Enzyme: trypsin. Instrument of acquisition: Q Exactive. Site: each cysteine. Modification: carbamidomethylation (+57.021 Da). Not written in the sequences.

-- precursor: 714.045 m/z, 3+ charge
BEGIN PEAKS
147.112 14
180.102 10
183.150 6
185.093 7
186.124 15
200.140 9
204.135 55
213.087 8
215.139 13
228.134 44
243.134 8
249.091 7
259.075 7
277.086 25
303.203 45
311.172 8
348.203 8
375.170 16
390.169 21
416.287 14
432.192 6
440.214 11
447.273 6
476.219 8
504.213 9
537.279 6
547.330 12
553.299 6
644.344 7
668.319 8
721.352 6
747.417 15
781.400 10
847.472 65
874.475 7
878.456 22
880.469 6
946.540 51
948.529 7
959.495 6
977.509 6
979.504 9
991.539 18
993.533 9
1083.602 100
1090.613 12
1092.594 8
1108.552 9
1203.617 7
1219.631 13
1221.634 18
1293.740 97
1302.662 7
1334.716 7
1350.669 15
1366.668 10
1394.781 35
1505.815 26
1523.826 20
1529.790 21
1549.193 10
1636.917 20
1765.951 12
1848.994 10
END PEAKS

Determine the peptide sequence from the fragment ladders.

The precursor m/z of 714.045 at charge 3+ translates to a neutral mass of 2139.113 Da.

y fragments, read from the C-terminus, starting with one water and one proton (19.018):
y1 147.112: +128.094 = K
y2 204.135: +57.023 = G
y3 303.203: +99.068 = V
y4 416.287: +113.084 = L/I
y5 547.330: +131.043 = M
y(n) 847.472: +300.142 = a gap that may be H + Y, or N + W (this step gives no order)
y(n) 946.540: +99.068 = V
y(n) 1083.602: +137.062 = H
y(n) 1293.740: +210.138 = a gap that may be L/I + P (this step gives no order)
y(n) 1394.781: +101.041 = T
y(n) 1523.826: +129.045 = E
y(n) 1636.917: +113.091 = L/I
y(n) 1765.951: +129.034 = E
From the final y ion to the whole peptide (MH+): 374.17 = residues not identified by this step

b-ion series, N-terminus onward, starting at 1.007 (a proton):
b(n) 228.134: +227.127 = a gap that may be A + R, or L/I + N, or Q + V (this step gives no order)
b(n) 375.170: +147.036 = M(+15.99)
b(n) 504.213: +129.043 = E

Putting the steps together: <227.127>M[+15.9949]ELET<210.138>HV<300.142>MLVGK. This is not a full sequence. Read L as L or I.

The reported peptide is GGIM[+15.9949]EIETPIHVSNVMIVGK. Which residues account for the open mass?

227.127 Da is GGI, whose residues add up to 227.127.
210.138 Da is PI, whose residues add up to 210.137.
300.142 Da is SNV, whose residues add up to 300.143.
Whole peptide: calculated 2139.107 Da, measured 2139.113.

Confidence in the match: high
Peak assignments: {"y1": 147.112, "y2-H2O": 186.124, "a3": 200.140, "y2": 204.135, "int EI-CO": 215.139, "b3": 228.134, "int EI": 243.134, "int M[+15.9949]E-CO": 249.091, "int M[+15.9949]E-H2O": 259.075, "int M[+15.9949]E": 277.086, "y3": 303.203, "b4-CH4SO": 311.172, "int PIH": 348.203, "b4": 375.170, "int IM[+15.9949]E": 390.169, "y4": 416.287, "int SNVM": 432.192, "b5-CH4SO": 440.214, "int PIHV": 447.273, "a5": 476.219, "b5": 504.213, "y5": 547.330, "b6-CH4SO": 553.299, "y8": 847.472, "y16-H2O^2": 874.475, "y9": 946.540, "b10-CH4SO": 993.533, "y10": 1083.602, "y12": 1293.740, "y13": 1394.781, "y14-H2O": 1505.815, "y14": 1523.826, "b15-CH4SO": 1529.790, "y15": 1636.917, "y16": 1765.951, "y17-CH4SO": 1848.994}